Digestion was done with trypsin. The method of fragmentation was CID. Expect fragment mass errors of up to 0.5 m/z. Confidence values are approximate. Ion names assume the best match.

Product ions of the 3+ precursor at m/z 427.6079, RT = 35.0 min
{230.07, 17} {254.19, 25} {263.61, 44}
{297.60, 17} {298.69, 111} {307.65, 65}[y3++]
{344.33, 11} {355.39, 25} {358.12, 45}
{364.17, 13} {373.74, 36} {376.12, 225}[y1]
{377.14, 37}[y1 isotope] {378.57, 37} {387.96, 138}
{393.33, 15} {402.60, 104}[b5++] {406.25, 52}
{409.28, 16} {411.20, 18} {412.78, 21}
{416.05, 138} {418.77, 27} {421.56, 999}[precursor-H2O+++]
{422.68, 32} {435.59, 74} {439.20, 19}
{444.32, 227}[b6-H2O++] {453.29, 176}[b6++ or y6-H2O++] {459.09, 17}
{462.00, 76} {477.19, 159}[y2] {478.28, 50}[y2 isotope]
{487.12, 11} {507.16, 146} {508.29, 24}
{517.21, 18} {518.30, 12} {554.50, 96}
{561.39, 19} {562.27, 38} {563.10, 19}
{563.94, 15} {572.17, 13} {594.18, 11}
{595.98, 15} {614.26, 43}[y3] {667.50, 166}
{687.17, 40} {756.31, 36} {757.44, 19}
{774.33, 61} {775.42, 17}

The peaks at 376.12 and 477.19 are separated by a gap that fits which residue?
It works out to 101.07, which fits threonine (T) (residue mass 101.05).

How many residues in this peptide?
Length: 7 residues.

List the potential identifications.
  [TMT6plex]-QPVIHTK[TMT6plex] (98%)

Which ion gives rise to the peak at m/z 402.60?
What appears at m/z 402.60 is b5++, namely the first 5 residues (QPVIH), charge 2+.

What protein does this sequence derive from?
Very low-density lipoprotein receptor (VLDLR, P98155, Homo sapiens), residues 232 to 238; it is shared, with other genes numbering 1.

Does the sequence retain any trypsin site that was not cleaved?
Missed cleavages: none.